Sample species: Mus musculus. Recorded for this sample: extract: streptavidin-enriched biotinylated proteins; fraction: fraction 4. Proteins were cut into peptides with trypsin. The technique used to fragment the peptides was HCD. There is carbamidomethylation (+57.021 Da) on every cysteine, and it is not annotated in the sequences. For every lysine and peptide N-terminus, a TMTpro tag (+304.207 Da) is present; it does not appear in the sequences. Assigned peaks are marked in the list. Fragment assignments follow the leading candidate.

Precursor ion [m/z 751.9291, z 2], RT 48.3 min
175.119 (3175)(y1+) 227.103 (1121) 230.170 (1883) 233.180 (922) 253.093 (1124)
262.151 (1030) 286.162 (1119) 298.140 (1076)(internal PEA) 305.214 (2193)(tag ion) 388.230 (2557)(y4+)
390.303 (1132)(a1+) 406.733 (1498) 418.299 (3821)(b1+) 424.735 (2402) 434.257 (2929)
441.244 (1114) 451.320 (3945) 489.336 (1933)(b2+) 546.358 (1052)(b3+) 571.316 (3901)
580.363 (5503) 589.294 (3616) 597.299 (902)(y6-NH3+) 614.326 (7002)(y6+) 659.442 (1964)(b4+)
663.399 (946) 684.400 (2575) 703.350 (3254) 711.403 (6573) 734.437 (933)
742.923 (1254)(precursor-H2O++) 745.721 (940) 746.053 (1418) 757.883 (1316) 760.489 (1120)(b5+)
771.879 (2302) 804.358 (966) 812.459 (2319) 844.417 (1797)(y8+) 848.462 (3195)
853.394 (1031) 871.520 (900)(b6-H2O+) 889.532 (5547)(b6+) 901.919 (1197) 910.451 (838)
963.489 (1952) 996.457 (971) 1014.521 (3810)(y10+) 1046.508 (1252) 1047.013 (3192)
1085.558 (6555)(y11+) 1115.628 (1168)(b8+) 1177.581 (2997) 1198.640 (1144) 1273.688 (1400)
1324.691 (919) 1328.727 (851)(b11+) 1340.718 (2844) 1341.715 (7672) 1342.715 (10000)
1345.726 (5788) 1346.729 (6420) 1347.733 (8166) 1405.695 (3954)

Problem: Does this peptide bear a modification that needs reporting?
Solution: No, none to report.

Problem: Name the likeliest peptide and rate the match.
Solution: LAGLTEPEAAAR
Probability: 99%

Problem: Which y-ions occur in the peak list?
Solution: y1, y4, y6, y8, y10 and y11.

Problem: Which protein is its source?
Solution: Voltage-gated potassium channel KCNC3 (Kcnc3, Q63959), residues 116 to 127.

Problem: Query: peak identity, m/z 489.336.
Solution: m/z 489.336 is due to b2+, that is, the first 2 residues (LA), charge 1+.

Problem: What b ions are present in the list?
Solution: b1, b2, b3, b4, b5, b6, b8 and b11.